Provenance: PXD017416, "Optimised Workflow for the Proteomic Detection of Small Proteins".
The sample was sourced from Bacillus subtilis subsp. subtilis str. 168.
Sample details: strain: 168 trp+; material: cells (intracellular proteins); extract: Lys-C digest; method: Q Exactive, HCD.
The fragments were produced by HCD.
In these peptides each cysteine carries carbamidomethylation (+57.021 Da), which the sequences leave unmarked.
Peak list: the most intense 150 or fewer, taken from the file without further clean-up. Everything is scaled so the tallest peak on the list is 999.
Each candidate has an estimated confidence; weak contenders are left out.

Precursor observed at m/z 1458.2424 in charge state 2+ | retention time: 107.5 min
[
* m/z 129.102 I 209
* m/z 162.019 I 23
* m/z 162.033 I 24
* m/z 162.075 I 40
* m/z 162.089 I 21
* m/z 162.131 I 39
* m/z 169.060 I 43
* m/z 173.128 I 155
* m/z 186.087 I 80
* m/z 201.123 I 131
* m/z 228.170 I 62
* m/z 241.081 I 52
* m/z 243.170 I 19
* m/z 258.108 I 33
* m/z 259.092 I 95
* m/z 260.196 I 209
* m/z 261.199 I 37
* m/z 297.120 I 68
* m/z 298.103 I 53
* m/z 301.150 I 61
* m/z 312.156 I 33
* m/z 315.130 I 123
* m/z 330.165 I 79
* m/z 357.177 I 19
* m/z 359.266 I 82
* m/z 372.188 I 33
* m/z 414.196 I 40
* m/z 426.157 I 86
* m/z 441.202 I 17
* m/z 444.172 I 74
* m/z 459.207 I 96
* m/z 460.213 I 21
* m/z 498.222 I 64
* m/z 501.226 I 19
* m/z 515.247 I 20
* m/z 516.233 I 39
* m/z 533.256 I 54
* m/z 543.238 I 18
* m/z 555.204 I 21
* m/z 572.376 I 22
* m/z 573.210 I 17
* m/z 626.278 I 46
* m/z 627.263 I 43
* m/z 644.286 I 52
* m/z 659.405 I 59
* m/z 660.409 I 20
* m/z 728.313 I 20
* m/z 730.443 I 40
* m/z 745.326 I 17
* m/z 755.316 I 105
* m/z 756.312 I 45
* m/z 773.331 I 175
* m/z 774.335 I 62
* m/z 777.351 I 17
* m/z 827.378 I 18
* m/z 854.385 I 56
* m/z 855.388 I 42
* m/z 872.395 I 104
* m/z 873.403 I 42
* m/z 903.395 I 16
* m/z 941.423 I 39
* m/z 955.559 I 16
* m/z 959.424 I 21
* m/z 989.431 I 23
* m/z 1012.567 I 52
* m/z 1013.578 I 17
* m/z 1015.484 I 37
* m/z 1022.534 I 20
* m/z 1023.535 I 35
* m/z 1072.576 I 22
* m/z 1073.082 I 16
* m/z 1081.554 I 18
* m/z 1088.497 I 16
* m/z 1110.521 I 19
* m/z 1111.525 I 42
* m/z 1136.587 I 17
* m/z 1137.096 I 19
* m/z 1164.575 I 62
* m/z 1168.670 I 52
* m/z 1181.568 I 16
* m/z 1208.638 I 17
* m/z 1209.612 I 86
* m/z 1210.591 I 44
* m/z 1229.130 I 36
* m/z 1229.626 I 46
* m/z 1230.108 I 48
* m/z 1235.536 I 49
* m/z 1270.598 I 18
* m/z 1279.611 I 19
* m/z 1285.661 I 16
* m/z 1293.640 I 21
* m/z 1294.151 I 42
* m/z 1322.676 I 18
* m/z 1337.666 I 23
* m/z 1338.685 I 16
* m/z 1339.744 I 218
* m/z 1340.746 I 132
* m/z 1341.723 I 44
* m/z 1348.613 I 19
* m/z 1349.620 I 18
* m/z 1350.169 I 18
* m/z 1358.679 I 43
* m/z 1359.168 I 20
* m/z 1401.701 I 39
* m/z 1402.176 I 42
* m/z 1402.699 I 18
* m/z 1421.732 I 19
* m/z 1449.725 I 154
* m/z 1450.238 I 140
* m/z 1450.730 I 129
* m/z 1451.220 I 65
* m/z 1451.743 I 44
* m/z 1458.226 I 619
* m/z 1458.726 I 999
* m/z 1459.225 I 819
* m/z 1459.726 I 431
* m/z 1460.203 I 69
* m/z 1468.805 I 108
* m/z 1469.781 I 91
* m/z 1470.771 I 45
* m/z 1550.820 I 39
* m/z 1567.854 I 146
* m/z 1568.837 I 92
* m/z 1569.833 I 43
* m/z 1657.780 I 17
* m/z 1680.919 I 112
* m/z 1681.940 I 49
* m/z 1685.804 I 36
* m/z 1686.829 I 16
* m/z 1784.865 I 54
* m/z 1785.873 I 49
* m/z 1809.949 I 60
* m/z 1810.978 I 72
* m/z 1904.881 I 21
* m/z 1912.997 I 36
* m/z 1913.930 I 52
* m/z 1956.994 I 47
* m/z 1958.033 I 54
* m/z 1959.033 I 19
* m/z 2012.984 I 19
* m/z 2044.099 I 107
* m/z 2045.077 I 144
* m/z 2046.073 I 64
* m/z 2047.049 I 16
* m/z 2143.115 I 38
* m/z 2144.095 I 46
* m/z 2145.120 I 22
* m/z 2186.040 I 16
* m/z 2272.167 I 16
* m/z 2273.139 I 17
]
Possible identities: {"SLEEGQEVSFEIVEGNRGPQASNVVKL": "99%"}
Mods: none | Elemental formula: C125H203N35O45 | Theoretical neutral mass: 2914.4672 Da | Bonds covered: 21 of 26 | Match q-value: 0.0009 | From protein: Cold shock protein CspD (cspD, P51777) | Position in protein: 40-66 | Protein's organism: Bacillus subtilis | Measured neutral mass: 2914.470 Da
Marked peaks: 260.196 y2, 359.266 y3, 572.376 y5, 659.405 y6, 730.443 y7, 955.559 y9, 1012.567 y10, 1168.670 y11, 1339.744 y13, 1468.805 y14, 1567.854 y15, 1680.919 y16, 1809.949 y17, 2044.099 y19, 1022.534 y19++, 2143.115 y20, 2272.167 y21, 1136.587 y21++, 1229.130 y23++, 1293.640 y24++, 201.123 b2, 330.165 b3, 459.207 b4, 516.233 b5, 644.286 b6, 773.331 b7, 872.395 b8, 959.424 b9, 1235.536 b11, 1348.613 b12, 2186.040 b20, 243.170 y2-NH3, 1550.820 y15-NH3, 312.156 b3-H2O, 441.202 b4-H2O, 498.222 b5-H2O, 626.278 b6-H2O, 627.263 b6-NH3, 755.316 b7-H2O, 854.385 b8-H2O, 941.423 b9-H2O, 1088.497 b10-H2O, 1270.598 b24-NH3++, 173.128 a2, 1449.725 prec-NH3++, 1458.226 prec++, 186.087 int(GQ), 228.170 int(VK), 241.081 int(EE-H2O), 258.108 int(QE), 259.092 int(EE), 297.120 int(EGQ-H2O), 301.150 int(SNV), 315.130 int(EGQ), 357.177 int(QEV), 372.188 int(ASNV), 414.196 int(GQEV), 444.172 int(EEGQ), 261.199 y2 isotope, 460.213 b4 isotope, 660.409 y6 isotope, 756.312 b7-H2O isotope, 774.335 b7 isotope, 855.388 b8-H2O isotope, 873.403 b8 isotope, 1013.578 y10 isotope, 1137.096 y21++ isotope, 1229.626 y23++ isotope, 1294.151 y24++ isotope, 1340.746 y13 isotope, 1349.620 b12 isotope, 1450.238 prec-NH3++ isotope, 1450.730 prec-NH3++ 2nd isotope, 1451.220 prec-NH3++ 3rd isotope, 1458.726 prec++ isotope, 1459.225 prec++ 2nd isotope, 1459.726 prec++ 3rd isotope